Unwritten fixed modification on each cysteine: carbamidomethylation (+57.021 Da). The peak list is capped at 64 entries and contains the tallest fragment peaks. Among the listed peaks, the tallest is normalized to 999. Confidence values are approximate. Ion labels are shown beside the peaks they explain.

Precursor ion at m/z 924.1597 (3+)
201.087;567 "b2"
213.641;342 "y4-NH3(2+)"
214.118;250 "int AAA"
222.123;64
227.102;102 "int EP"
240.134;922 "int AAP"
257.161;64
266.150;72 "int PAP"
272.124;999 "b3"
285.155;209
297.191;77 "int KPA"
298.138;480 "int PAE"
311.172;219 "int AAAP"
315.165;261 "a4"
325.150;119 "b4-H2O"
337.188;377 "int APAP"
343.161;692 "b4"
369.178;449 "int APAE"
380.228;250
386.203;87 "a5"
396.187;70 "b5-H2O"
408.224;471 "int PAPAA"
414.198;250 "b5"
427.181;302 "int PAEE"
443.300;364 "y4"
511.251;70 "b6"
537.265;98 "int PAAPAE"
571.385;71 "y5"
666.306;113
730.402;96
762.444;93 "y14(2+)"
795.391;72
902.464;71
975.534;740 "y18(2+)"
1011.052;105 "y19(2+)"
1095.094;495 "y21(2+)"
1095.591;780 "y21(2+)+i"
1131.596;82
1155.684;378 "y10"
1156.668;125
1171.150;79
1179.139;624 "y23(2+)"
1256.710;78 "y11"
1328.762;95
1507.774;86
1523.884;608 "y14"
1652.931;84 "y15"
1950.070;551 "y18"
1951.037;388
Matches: {"AEAAAPAPAAPAEEPVATPTKEEKPAKK": "99%"}
Mods: none
Elemental formula: C122H200N32O41
Calculated monoisotopic mass: 2769.4549 Da
Precursor mass error: +0.9 ppm
Backbone bonds with an ion: 14 of 27
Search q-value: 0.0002
Taxon: Dreissena polymorpha
Measured neutral mass: 2769.457 Da

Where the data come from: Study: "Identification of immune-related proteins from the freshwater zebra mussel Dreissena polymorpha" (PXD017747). Organism(s): Dreissena polymorpha. Proteins were cut into peptides with trypsin. Analysis was carried out on Q Exactive HF.